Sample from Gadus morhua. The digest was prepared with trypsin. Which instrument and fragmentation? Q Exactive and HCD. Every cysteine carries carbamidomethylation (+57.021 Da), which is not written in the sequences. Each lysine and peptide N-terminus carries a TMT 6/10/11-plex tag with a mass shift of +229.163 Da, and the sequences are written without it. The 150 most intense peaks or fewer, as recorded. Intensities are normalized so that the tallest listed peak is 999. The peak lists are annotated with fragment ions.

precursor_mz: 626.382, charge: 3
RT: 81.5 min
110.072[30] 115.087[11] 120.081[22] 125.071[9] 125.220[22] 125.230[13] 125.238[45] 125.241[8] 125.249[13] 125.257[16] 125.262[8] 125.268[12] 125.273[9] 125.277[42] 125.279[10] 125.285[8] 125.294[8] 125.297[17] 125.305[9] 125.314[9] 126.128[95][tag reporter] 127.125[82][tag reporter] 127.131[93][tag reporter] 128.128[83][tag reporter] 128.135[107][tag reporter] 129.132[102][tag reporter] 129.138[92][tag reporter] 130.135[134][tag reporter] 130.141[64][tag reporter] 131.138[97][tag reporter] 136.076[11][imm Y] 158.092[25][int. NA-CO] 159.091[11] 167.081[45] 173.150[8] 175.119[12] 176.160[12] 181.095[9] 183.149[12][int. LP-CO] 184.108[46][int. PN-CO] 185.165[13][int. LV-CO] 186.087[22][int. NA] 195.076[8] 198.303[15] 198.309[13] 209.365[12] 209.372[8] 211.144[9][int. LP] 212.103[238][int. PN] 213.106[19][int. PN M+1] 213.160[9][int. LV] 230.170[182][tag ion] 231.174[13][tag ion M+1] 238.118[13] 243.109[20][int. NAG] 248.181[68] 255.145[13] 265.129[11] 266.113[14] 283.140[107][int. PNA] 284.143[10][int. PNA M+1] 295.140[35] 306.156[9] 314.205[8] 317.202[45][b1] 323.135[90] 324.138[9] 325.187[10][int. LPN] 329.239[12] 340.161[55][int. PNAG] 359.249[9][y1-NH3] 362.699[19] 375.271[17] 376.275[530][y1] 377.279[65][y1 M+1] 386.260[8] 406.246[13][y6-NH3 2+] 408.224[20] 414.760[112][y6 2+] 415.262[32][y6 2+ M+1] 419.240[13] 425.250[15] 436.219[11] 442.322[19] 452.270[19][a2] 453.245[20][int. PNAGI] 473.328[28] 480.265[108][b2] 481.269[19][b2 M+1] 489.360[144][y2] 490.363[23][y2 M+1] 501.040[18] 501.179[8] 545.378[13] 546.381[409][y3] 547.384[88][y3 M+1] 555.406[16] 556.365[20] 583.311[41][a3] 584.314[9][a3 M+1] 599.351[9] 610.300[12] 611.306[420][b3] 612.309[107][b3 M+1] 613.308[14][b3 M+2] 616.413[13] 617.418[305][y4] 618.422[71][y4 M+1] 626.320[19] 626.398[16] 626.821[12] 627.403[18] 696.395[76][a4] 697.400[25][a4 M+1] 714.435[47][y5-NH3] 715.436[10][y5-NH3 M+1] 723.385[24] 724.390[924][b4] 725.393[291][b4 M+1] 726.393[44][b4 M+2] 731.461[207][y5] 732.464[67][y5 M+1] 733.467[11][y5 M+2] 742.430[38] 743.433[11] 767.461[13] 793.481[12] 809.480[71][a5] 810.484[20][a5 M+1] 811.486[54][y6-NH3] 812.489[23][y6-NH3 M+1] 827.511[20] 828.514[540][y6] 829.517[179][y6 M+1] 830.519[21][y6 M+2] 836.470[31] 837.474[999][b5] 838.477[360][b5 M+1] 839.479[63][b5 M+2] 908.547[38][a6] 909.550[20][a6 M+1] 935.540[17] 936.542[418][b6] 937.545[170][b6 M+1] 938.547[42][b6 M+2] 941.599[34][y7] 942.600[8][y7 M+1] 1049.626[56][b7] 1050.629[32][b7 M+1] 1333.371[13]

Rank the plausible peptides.
SYMLLVLPNAGIK
ID confidence: 99%

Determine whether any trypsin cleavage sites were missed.
None present.

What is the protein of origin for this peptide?
Angiotensinogen (AGT, A0A8C4ZSL9), residues 311 to 323.

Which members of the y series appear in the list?
y1, y2, y3, y4, y5, y6 and y7.